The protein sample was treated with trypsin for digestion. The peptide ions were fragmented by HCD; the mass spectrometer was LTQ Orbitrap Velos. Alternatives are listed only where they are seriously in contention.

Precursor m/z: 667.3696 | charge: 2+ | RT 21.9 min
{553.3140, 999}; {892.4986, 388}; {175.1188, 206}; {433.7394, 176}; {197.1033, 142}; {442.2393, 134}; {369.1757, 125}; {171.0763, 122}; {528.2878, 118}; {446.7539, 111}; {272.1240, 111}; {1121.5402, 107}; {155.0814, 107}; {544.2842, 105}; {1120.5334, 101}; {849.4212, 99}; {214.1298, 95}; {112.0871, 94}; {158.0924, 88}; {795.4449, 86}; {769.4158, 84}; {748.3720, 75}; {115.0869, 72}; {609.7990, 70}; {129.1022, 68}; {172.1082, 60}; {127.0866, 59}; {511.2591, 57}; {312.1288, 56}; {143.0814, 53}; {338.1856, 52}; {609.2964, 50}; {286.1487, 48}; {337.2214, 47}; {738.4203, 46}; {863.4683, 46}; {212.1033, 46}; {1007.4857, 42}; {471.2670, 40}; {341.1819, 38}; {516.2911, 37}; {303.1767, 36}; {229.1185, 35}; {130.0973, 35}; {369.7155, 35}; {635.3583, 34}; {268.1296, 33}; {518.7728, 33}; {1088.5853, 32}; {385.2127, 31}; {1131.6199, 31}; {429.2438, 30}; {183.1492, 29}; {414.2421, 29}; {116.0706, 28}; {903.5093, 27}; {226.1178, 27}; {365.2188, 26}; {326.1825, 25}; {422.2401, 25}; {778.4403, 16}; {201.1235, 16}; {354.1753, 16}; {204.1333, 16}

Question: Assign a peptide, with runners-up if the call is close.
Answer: IDGRPGPIGPAGAR, probability 0.99

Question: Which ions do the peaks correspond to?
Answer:
* 112.0871 = imm(R-NH3)
* 127.0866 = internal PG-CO
* 155.0814 = internal PG
* 158.0924 = y1-NH3
* 175.1188 = y1
* 201.1235 = a2
* 214.1298 = internal GR
* 226.1178 = internal GPA
* 229.1185 = b2
* 268.1296 = b3-H2O
* 286.1487 = y3-NH3
* 303.1767 = y3
* 338.1856 = b7-H2O++
* 365.2188 = internal PGPI
* 369.7155 = y8++
* 414.2421 = a4
* 422.2401 = internal PGPIG
* 442.2393 = b4
* 446.7539 = y10++
* 471.2670 = y5
* 511.2591 = y6-NH3
* 528.2878 = y6
* 553.3140 = y12++
* 738.4203 = y8
* 795.4449 = y9
* 863.4683 = b9
* 892.4986 = y10
* 1088.5853 = b12

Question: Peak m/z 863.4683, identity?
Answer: m/z 863.4683 is identified as b9, representing the first 9 residues (IDGRPGPIG), charge 1+.

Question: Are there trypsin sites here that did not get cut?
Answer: Zero missed sites.

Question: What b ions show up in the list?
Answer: b2, b4, b9 and b12.